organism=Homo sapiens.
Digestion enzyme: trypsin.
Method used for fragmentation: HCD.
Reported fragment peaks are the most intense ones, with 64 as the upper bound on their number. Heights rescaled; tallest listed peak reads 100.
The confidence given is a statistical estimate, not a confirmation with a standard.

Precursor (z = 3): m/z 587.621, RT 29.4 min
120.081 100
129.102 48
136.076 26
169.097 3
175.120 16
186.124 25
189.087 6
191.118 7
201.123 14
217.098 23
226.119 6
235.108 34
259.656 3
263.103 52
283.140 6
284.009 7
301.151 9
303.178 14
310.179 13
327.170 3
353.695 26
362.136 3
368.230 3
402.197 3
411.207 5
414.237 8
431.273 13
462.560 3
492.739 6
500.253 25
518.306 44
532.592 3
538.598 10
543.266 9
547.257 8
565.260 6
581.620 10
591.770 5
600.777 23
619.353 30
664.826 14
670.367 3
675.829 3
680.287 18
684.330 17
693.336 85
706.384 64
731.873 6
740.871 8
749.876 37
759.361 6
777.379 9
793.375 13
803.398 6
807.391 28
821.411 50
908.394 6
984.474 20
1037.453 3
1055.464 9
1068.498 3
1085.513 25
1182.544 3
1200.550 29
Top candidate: FDIGKDTYDSTSKQR
Confidence: near certain, 99%
Formula: C75H117N21O28; Monoisotopic mass: 1759.8377 Da; Intensity explained: 83%; From protein: Phosphatidylinositol polyphosphate 5-phosphatase type IV (INPP5E, Q9NRR6); Neutral mass: 1759.841 Da; Residues whose order the peaks leave open: none
Marked peaks: immonium F (120.08), immonium Y (136.08), y1 (175.12), internal GK (186.12), internal ST (189.09), a2 (235.11), y4^2 (259.66), b2 (263.10), internal GKD (301.15), y2 (303.18), y5^2 (310.18), y6^2 (353.70), internal GKDT (402.20), y7^2 (411.21), internal DIGK (414.24), y3 (431.27), y12^3 (462.56), y8^2 (492.74), y13^3 (500.25), y4 (518.31), y14^3 (538.60), y9^2 (543.27), p-18^3 (581.62), y10-18^2 (591.77), y10^2 (600.78), y5 (619.35), y11^2 (664.83), y12-18^2 (684.33), y12^2 (693.34), y6 (706.38), y13-18^2 (740.87), y13^2 (749.88), b7-18 (759.36), b7 (777.38), y7-18 (803.40), y14^2 (807.39), y7 (821.41), y8 (984.47), b9-18 (1037.45), b9 (1055.46), y9-17 (1068.50), y9 (1085.51), y10-18 (1182.54), y10 (1200.55)